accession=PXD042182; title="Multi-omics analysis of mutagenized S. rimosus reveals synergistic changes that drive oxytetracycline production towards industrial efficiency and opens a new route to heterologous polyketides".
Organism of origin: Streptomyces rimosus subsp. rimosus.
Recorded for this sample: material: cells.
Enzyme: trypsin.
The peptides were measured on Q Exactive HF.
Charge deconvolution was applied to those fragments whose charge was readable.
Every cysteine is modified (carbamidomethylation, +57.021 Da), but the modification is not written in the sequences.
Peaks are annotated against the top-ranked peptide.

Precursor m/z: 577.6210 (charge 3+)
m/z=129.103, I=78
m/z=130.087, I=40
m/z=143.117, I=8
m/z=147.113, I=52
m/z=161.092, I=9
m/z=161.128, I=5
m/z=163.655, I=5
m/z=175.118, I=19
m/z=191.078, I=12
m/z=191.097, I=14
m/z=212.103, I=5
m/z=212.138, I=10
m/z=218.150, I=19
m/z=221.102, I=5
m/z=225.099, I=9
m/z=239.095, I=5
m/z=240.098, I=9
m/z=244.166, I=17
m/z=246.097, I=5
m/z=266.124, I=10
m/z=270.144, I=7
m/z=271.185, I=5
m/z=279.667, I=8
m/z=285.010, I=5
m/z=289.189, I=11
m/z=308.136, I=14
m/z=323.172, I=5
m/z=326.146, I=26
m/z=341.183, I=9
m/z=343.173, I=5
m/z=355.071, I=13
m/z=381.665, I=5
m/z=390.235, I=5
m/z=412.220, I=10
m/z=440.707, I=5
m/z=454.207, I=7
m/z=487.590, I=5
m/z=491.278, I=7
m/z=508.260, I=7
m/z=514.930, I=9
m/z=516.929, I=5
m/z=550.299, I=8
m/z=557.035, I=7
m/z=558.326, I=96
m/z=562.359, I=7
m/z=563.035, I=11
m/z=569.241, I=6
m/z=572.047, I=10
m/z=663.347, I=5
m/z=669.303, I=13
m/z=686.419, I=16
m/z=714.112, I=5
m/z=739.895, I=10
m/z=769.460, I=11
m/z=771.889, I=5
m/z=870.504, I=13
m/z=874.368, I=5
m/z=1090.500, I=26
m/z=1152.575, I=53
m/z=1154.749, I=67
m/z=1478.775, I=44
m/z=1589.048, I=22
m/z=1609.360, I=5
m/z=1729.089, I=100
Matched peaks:
- y1-H2O, 129.103
- y1-NH3, 130.087
- y1, 147.113
- a2, 161.092
- y2, 218.150
- internal-PAT, 270.144
- y6++, 279.667
- y3, 289.189
- b3-H2O, 308.136
- b3, 326.146
- internal-PATA, 341.183
- y4, 390.235
- internal-PATAA, 412.220
- b8-H2O++, 440.707
- b4, 454.207
- y14+++, 514.930
- y6, 558.326
- b6, 669.303
- y7, 686.419
- y14-CH4SO++, 739.895
- y8-CH4SO, 769.460
- y14++, 771.889
- y9-CH4SO, 870.504
- y14-CH4SO, 1478.775
ID: TSHQNTQTM[Oxidation]KPATAAK (99%)
Modified residues: oxidation on M9
Formula: C70H119N23O26S
Monoisotopic mass: 1729.8417 Da
Precursor error: -0.3 ppm
Bonds covered: 10 of 15
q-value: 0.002
Protein: Uncharacterized protein (SRIMR7_33825, A0ABY3Z9Z1)
Location: 12-27
Organism: Streptomyces rimosus
Precursor neutral mass: 1729.841 Da